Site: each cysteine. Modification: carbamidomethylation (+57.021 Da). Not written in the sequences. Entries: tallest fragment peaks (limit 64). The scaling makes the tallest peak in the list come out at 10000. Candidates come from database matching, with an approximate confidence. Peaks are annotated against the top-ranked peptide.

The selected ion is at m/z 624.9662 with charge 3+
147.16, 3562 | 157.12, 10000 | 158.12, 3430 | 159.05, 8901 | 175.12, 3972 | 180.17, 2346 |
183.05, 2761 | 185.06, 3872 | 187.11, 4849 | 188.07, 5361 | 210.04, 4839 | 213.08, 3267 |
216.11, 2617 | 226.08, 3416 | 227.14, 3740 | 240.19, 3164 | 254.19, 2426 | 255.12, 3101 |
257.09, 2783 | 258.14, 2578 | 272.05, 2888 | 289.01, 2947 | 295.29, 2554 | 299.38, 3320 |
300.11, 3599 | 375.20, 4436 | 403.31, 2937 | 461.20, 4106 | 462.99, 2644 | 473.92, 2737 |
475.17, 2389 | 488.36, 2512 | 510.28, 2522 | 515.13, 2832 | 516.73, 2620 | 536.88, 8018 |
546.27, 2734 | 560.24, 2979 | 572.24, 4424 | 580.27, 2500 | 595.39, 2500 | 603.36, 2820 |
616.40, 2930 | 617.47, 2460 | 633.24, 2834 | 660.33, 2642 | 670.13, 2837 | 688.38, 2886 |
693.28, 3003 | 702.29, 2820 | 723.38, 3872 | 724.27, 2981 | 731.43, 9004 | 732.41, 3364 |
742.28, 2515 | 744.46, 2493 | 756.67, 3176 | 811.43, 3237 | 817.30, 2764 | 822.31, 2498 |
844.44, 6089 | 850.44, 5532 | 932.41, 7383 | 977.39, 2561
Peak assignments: none
Sequence: no peptide assigned
Measured neutral mass: 1871.877 Da

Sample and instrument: The proteins underwent trypsin digestion. Fragmented by HCD. Fragment tolerance: 0.5 m/z.